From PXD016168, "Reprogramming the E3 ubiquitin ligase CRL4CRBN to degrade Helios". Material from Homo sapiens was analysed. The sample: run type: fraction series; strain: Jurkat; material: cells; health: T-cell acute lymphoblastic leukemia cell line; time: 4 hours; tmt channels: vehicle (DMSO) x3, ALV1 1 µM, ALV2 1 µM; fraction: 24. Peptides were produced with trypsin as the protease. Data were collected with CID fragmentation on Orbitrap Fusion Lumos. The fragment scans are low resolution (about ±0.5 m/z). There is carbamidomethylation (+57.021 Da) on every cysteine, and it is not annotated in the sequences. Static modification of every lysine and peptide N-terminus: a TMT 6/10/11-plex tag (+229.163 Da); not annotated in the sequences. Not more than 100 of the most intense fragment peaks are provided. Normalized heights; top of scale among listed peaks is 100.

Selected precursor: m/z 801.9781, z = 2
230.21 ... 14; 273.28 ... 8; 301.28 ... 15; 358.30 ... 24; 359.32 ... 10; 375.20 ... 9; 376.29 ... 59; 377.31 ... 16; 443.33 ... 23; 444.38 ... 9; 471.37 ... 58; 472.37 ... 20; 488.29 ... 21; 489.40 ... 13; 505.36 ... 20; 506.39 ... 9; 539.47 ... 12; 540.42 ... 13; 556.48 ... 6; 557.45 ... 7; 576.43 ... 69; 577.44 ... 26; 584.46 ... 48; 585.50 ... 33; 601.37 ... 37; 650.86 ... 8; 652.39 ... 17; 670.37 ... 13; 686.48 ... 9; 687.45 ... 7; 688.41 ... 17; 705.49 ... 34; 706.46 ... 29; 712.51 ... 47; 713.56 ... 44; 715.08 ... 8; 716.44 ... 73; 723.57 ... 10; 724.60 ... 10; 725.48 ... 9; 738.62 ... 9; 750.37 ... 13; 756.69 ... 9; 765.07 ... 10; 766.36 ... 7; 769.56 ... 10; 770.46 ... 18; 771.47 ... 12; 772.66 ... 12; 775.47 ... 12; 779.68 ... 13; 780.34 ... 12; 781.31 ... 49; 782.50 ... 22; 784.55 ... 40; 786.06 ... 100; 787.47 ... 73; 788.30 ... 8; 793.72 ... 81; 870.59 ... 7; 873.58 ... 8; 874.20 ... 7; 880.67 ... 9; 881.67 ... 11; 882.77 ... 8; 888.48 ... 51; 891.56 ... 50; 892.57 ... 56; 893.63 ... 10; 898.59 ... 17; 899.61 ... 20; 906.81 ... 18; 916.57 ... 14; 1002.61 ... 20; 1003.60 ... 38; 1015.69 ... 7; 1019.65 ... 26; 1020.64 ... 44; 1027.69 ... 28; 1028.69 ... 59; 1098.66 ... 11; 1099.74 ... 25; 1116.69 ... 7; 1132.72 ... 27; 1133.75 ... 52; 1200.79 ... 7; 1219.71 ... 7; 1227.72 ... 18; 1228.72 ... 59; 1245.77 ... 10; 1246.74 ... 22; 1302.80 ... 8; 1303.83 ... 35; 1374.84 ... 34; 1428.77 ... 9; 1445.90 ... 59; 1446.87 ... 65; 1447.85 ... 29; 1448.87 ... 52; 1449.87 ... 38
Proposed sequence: AGLLQSVEAEK
Match confidence: confident
Formula: C65[13C]8H125N15[15N]2O22
Calculated monoisotopic mass: 1601.9394 Da
From protein: Calcium-binding and coiled-coil domain-containing protein 1 (CALCOCO1, Q9P1Z2)
Location: 413-423
Protein's organism: Homo sapiens
Order not shown by the fragments: S6-V7
Peak assignments: 376.29 -> y1, 505.36 -> y2, 576.43 -> y3, 705.49 -> y4, 891.56 -> y6, 1019.65 -> y7, 1132.72 -> y8, 1245.77 -> y9, 1302.80 -> y10, 301.28 -> b1, 358.30 -> b2, 471.37 -> b3, 584.46 -> b4, 712.51 -> b5, 898.59 -> b7, 1027.69 -> b8, 1098.66 -> b9, 1227.72 -> b10, 688.41 -> y4-NH3, 873.58 -> y6-H2O, 1002.61 -> y7-NH3, 880.67 -> b7-H2O, 881.67 -> b7-NH3, 273.28 -> a1, 443.33 -> a3, 556.48 -> a4, 870.59 -> a7, 377.31 -> y1 iso1, 472.37 -> b3 iso1, 577.44 -> y3 iso1, 882.77 -> b7-NH3 iso1